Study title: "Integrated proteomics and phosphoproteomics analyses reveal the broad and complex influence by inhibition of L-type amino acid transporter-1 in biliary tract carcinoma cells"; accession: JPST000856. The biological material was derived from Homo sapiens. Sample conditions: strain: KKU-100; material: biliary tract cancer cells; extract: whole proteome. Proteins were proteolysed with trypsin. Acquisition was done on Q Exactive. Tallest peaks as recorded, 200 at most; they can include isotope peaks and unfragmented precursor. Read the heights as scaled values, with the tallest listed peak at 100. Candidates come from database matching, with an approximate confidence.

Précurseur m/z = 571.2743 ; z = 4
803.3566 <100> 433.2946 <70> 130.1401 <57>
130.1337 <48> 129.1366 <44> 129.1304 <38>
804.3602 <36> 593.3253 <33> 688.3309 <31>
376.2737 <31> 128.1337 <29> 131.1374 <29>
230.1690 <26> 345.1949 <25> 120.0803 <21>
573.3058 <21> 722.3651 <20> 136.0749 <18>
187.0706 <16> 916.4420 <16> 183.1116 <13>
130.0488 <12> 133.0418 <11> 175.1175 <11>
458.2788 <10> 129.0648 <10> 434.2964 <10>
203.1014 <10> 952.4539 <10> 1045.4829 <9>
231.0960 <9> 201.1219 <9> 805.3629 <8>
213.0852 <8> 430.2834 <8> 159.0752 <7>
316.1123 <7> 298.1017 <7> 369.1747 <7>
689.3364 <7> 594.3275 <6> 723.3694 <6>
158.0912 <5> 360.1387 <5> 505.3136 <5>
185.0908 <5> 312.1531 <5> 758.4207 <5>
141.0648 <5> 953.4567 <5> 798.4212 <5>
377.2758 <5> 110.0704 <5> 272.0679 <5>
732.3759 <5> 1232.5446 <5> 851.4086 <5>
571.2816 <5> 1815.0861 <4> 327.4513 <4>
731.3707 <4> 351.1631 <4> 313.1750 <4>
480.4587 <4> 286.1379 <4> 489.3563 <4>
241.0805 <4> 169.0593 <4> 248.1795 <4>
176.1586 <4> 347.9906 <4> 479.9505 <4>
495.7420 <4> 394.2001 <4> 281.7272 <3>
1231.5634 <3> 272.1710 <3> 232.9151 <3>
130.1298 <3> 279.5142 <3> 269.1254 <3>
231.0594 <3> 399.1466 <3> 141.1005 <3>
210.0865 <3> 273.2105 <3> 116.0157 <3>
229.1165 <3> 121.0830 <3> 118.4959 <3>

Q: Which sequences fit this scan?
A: [TMT6plex]-DIDDDLEGEVTEEC[Carbamidomethyl]GK[TMT6plex]
Estimated confidence: very high

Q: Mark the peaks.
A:
803.36: b5
433.29: y2
130.14: reporter ion
130.13: reporter ion
129.14: reporter ion
129.13: reporter ion
804.36: b5 iso1
593.33: y3
688.33: b4
376.27: y1
128.13: reporter ion
131.14: reporter ion
230.17: tag ion
345.19: b1
573.31: b3
722.37: y4
187.07: int. EG
916.44: b6
183.11: int. VT-18
133.04: immonium C(cam)
458.28: b2
434.30: y2 iso1
203.10: int. TE-28
952.45: y6
1045.48: b7
231.10: int. TE
201.12: int. VT
805.36: b5 iso2
213.09: int. TE-18
430.28: a2
159.08: int. EG-28
316.11: int. EGE
298.10: int. EGE-18
689.34: b4 iso1
594.33: y3 iso1
723.37: y4 iso1
360.14: int. TEE
953.46: y6 iso1
377.28: y1 iso1
851.41: y5
286.14: int. GEV
169.06: int. EG-18
130.13: reporter ion
231.06: int. DD
229.12: int. ID

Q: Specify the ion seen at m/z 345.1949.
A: The peak at m/z 345.1949 is b1: the first residue (D), charge 1+.